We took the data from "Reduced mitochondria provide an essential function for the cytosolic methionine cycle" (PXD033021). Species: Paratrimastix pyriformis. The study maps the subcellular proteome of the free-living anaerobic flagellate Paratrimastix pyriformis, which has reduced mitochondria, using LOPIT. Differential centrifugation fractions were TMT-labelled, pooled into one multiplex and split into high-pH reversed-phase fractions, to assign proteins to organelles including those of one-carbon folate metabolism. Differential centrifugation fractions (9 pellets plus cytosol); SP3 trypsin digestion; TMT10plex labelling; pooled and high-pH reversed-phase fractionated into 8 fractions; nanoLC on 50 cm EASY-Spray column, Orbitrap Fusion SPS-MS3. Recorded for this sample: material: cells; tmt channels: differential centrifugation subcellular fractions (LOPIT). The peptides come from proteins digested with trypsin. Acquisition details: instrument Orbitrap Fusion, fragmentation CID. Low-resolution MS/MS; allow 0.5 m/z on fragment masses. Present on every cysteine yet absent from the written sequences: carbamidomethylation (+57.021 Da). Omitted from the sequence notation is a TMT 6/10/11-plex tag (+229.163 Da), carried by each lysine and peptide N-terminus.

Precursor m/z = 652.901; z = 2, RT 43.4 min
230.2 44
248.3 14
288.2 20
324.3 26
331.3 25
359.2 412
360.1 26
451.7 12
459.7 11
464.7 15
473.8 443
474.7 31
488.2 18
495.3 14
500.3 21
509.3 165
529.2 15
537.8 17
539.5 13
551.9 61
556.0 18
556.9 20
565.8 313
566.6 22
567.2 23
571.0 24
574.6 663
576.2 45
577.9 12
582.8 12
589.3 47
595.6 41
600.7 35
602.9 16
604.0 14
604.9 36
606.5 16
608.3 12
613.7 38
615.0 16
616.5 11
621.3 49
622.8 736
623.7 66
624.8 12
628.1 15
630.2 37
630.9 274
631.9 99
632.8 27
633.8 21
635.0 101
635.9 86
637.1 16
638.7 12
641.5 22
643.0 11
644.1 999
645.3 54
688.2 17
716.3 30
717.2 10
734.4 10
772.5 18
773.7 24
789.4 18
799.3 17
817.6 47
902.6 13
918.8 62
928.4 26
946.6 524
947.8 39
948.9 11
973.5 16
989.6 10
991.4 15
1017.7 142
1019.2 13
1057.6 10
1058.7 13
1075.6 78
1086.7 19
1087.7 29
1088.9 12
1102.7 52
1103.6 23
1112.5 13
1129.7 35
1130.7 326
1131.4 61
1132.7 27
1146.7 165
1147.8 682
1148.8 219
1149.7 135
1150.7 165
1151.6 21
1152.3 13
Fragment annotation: 589.3 (y5), 946.6 (y6), 817.6 (b3), 1017.7 (b5), 509.3 (b5^2), 1130.7 (b6), 565.8 (b6^2), 331.3 (a1), 1102.7 (a6), 359.2 (y3 or b1), 473.8 (y6^2 or b4^2), 644.1 (parent-H2O^2), 947.8 (y6 isotope)
Peptide: EKTEALR
ID confidence: 95%
Competing matches: -
PTMs: only the fixed ones
Monoisotopic mass: 1303.7865 Da
Bond coverage: 5 of 6
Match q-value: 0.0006
From protein: Uncharacterized protein (PAPYR_2357, A0ABQ8UQ68)
Measured neutral mass: 1303.787 Da